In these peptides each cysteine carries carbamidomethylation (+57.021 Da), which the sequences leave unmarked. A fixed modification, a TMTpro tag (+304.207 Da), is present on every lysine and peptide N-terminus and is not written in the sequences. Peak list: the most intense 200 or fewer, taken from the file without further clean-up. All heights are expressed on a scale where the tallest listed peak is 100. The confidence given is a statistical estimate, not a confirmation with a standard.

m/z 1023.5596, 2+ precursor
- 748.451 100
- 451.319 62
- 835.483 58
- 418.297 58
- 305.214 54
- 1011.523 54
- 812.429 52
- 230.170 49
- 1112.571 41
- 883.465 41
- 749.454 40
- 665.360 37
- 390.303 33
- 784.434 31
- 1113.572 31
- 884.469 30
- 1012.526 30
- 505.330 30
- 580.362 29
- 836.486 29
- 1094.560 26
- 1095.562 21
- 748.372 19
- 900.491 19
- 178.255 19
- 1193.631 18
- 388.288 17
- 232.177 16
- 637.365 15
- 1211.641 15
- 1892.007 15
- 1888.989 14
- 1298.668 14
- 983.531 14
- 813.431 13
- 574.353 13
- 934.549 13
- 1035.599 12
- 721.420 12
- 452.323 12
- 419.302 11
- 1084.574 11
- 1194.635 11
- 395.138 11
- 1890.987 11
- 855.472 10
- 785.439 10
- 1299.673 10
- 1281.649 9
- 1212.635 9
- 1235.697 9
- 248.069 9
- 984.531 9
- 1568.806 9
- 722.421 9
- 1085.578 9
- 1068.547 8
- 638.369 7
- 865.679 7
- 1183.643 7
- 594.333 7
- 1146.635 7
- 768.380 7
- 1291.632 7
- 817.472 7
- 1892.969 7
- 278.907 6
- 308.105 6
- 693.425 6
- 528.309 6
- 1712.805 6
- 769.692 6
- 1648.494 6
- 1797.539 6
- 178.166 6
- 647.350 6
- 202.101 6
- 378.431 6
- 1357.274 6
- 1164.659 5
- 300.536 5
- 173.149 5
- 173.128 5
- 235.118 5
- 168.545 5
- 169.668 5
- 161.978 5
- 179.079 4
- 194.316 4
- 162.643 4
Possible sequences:
- LSCFAQTVSPAEK: very high, 99%
PTMs: only the fixed ones
Error: -3.2 ppm
Explained intensity: 75%
Cleavages seen: 11 of 12
Protein match: Fascin (FSCN1, Q16658)
Residues: 119-131
Organism: Homo sapiens
Fragment assignments: 451.32 = y1 +K | 580.36 = y2 +E | 748.45 = y4 +PA | 835.48 = y5 +S | 934.55 = y6 +V | 1035.60 = y7 +T | 418.30 = b1 +L | 505.33 = b2 +S | 665.36 = b3 +C | 812.43 = b4 +F | 883.47 = b5 +A | 1011.52 = b6 +Q | 1112.57 = b7 +T | 1211.64 = b8 +V | 1298.67 = b9 +S | 817.47 = y5-H2O | 1146.64 = y8-NH3 | 647.35 = b3-H2O | 1094.56 = b7-H2O | 1193.63 = b8-H2O | 1281.65 = b9-NH3 | 390.30 = a1 | 637.37 = a3 | 784.43 = a4 | 855.47 = a5 | 983.53 = a6 | 1084.57 = a7 | 1183.64 = a8 | 248.07 = internal-SC | 308.11 = internal-CF | 395.14 = internal-SCF | 305.21 = intact tag | 419.30 = b1 13C | 452.32 = y1 13C | 638.37 = a3 13C | 749.45 = y4 13C | 785.44 = a4 13C | 813.43 = b4 13C | 836.49 = y5 13C | 884.47 = b5 13C | 984.53 = a6 13C | 1012.53 = b6 13C | 1085.58 = a7 13C | 1095.56 = b7-H2O 13C | 1113.57 = b7 13C | 1194.64 = b8-H2O 13C | 1212.64 = b8 13C | 1299.67 = b9 13C

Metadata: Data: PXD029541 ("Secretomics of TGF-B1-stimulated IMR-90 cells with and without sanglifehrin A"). The biological material was derived from Homo sapiens. Experimental condition: strain: IMR-90; material: lung fibroblast culture supernatant (secretome); method: TMT multiplexed, Orbitrap Fusion Lumos; extract: tryptic peptides. The proteins were cleaved with trypsin.